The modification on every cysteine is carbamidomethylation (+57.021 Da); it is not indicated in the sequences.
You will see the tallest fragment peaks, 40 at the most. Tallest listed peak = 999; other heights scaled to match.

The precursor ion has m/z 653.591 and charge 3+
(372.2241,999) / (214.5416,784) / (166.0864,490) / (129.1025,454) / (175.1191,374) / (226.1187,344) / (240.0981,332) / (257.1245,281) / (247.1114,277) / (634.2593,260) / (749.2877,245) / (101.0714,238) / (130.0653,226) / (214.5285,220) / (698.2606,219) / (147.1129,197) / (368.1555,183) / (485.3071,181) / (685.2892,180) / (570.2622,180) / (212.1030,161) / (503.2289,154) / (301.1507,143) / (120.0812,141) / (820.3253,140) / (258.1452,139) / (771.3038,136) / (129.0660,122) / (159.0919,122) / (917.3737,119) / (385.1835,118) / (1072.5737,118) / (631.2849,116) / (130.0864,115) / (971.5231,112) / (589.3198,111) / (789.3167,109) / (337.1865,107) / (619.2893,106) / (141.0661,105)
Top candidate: EDDRSWQGTADGGM(+15.99)M(+15.99)DR (confidence 90%)
Mods: oxidation on M14 and oxidation on M15 | Elemental formula: C75H115N25O33S2 | Monoisotopic mass: 1957.7531 Da | Bonds covered: 4 of 16 | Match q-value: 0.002 | Taxon: Homo sapiens | Neutral mass: 1957.751 Da | Residues whose order the peaks leave open: E1-W6, G8-D11, G12-D16
Peak labels:
y(1)+: 175.1191
y(6)+: 698.2606
b(6)+: 789.3167
b(7)+: 917.3737
y(6)-CH4SO+: 634.2593
y(7)-CH4SO+: 749.2877
y(8)-CH4SO+: 820.3253
b(6)-H2O+: 771.3038
immonium Q: 101.0714
immonium W: 159.0919

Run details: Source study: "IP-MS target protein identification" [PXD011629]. Conditions of this sample: material: SDS-PAGE gel band of immunoprecipitate; treatment: immunoprecipitation with monoclonal antibody; extract: antibody pull-down, in-gel digest. The peptides result from digestion with trypsin. For these spectra the fragmentation method was HCD.